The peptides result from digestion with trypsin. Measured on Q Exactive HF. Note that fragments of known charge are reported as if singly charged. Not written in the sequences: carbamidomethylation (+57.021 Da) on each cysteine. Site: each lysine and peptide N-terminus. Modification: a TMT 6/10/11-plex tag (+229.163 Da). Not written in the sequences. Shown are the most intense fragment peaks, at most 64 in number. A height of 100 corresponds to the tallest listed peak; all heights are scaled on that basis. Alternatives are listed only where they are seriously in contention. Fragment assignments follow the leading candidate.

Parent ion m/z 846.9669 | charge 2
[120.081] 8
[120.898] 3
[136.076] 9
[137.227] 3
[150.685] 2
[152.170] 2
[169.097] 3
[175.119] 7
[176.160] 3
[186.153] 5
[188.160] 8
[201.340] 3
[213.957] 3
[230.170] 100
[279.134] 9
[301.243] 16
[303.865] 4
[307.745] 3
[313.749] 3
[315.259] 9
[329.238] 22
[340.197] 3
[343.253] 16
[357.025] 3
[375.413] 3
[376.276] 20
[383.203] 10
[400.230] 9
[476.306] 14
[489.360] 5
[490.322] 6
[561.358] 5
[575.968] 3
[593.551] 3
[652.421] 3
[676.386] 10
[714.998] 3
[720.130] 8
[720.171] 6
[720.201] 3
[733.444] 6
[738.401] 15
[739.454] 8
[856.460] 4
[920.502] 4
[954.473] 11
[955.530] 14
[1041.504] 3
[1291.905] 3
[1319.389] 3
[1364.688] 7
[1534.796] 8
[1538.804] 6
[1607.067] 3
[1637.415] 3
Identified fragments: 376.276 = y(1) | 489.360 = y(2) | 652.421 = y(3) | 739.454 = y(4) | 343.253 = b(1) | 490.322 = b(2) | 561.358 = b(3) | 676.386 = b(4) | 954.473 = b(6) | 1041.504 = b(7) | 315.259 = a(1) | 120.081 = F immonium | 136.076 = Y immonium | 230.170 = whole tag
Best hit: LFADYDSYIK
Confidence: 0.99
Mods: only the fixed ones
Intensity explained: 46%
Bond coverage: 8 of 9
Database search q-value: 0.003
Observed mass: 1691.919 Da
Cleavage: one end was not made by the enzyme
Order taken from the database: Y5-D6